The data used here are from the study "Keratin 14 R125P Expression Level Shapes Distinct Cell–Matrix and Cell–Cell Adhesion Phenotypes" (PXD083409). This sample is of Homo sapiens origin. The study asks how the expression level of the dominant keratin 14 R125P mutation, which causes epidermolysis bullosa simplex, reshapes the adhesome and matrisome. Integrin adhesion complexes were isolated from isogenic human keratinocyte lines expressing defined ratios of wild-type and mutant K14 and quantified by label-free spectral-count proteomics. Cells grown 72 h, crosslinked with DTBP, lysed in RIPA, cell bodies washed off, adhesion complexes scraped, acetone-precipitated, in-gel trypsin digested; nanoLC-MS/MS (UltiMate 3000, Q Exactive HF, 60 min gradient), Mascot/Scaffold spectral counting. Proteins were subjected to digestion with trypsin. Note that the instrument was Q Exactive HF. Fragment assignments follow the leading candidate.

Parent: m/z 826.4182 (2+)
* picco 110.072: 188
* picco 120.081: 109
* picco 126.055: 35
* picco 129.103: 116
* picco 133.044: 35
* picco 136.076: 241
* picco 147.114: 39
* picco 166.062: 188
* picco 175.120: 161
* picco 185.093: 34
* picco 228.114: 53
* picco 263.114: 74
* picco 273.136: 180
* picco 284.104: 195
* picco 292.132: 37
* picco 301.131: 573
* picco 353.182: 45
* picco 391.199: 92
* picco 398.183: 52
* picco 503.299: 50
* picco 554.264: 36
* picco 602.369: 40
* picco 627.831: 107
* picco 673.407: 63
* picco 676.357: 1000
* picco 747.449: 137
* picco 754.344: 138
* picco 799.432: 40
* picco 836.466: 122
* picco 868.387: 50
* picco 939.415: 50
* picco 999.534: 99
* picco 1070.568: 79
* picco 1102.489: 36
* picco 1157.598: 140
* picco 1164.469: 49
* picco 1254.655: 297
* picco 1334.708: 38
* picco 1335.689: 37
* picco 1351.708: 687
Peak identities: {"y1 +R": 175.120, "y4 +SQL": 503.299, "y5 +V": 602.369, "y6 +A": 673.407, "y7 +Y": 836.466, "y8 +Y": 999.534, "y9 +A": 1070.568, "y10 +S": 1157.598, "y11 +P": 1254.655, "y11^2": 627.831, "y12 +P": 1351.708, "y12^2": 676.357, "b2 +YH": 301.131, "b3 +P": 398.183, "a2": 273.136, "int PS": 185.093, "int PPSA": 353.182, "imm(H)": 110.072, "imm(Y)": 136.076}
Proposed sequence: YHPPSAYYAVSQLR - 0.99
Chemical formula: C77H110N20O21
Share of listed intensity explained: 72%
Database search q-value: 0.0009
Observed mass: 1650.822 Da
Order taken from the database: Y1-H2, S11-L13